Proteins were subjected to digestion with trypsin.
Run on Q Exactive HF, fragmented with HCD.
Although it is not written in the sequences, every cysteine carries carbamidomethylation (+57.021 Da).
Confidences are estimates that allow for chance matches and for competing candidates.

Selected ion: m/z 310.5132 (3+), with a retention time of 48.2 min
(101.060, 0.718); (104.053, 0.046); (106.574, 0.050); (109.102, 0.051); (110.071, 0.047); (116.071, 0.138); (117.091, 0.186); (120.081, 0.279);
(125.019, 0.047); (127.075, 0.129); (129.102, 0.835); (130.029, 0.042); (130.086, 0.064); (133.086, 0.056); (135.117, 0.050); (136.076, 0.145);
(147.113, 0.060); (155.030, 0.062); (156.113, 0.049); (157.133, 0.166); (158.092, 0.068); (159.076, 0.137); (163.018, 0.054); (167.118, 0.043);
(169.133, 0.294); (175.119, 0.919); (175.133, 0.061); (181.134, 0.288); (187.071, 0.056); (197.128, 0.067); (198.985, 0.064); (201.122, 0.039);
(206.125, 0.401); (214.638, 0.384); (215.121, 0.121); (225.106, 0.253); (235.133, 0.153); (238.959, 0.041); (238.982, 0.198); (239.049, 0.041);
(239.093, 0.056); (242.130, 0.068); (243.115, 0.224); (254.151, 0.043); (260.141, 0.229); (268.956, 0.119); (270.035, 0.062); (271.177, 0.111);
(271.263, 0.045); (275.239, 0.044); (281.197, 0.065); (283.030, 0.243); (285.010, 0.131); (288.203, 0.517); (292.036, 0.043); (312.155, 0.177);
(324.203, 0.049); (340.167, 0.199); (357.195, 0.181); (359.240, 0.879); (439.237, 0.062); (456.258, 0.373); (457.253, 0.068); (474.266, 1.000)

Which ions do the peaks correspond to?
104.053 (imm M), 158.092 (y1-NH3), 159.076 (internal-DA-CO), 169.133 (internal-PV-CO), 175.119 (y1), 187.071 (internal-DA), 197.128 (internal-PV), 242.130 (b2-H2O), 243.115 (b2-NH3), 260.141 (b2), 271.177 (y2-NH3), 288.203 (y2), 312.155 (internal-PVD), 340.167 (b3-NH3), 357.195 (b3), 359.240 (y3), 439.237 (b4-NH3), 456.258 (y4-H2O), 474.266 (y4)

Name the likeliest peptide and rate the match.
KMPVDAIR
ID confidence: 0.99